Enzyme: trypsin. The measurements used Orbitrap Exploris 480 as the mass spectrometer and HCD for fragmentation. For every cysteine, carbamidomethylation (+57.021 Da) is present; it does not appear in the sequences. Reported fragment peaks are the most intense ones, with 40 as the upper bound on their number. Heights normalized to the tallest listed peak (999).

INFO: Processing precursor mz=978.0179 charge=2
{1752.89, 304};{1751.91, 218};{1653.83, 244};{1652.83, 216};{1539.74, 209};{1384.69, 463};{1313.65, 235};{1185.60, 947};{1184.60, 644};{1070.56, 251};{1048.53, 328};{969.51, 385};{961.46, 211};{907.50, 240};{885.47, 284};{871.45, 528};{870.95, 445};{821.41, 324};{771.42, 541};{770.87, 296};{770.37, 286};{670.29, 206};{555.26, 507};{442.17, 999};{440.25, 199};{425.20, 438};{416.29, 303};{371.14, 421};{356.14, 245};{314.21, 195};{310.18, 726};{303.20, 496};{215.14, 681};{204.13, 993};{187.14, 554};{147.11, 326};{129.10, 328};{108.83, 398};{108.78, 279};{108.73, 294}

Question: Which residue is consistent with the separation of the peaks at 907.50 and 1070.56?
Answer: Measured gap 163.06 versus residue mass 163.06: a match to tyrosine (Y).

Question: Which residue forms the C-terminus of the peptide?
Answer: Lysine, i.e. K.

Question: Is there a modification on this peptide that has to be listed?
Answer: No, there is none to report.

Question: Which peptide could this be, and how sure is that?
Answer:
#1 TIVSGIAQHYNPEELVGK, 99%

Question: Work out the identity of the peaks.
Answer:
y1-H2O: 129.10
y1: 147.11
a2: 187.14
y2: 204.13
b2: 215.14
y3: 303.20
b3: 314.21
int(PEE): 356.14
y4: 416.29
b5-H2O: 440.25
b14++: 770.37
b14++ iso1: 770.87
y7: 771.42
y15++: 821.41
y16++: 870.95
y16++ iso1: 871.45
y8: 885.47
b9: 907.50
y9: 1048.53
b10: 1070.56
b11: 1184.60
y10: 1185.60
y11: 1313.65
y12: 1384.69
b14: 1539.74
b15: 1652.83
b15 iso1: 1653.83
b16: 1751.91

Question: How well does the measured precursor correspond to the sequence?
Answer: The expected m/z is 978.0153, making the error +2.7 ppm.